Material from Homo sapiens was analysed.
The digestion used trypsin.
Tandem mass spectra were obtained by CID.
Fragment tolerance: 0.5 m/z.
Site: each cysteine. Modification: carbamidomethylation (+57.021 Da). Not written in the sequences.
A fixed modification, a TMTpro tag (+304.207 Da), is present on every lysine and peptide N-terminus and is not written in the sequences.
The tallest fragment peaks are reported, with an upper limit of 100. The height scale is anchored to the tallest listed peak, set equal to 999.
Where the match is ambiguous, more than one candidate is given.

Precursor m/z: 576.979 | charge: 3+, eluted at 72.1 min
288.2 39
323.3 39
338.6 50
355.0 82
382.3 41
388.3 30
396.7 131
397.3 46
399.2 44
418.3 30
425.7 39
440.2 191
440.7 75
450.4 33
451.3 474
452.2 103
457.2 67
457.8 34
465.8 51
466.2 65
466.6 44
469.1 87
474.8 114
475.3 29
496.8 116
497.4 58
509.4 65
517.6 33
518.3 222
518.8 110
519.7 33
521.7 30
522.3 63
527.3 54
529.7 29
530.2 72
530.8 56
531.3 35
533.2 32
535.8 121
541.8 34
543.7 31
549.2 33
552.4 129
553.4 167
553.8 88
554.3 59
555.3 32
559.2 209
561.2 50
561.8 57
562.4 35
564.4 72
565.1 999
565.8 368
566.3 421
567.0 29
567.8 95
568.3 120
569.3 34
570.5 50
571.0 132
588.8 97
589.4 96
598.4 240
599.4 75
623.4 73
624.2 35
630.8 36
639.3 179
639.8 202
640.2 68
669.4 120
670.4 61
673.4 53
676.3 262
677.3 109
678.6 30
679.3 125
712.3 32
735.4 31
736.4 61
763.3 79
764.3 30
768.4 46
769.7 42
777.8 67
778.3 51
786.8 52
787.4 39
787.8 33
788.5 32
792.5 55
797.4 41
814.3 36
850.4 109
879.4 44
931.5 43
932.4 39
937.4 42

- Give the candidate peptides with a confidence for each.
  FLNLSSSPSM[+15.9949]AVR
Chance of being right: 99%

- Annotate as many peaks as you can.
  469.1 -> y9++ | 474.8 -> b6-H2O++ | 518.3 -> b7-H2O++ | 571.0 -> parent-H2O+++ | 639.8 -> y12++ | 676.3 -> y6 | 677.3 -> y6 isotope | 679.3 -> b3 | 763.3 -> y7 | 764.3 -> y7 isotope | 792.5 -> b4 | 850.4 -> y8 | 879.4 -> b5 | 937.4 -> y9

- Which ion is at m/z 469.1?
  What appears at m/z 469.1 is y9++, namely the last 9 residues (SSSPSMAVR), charge 2+.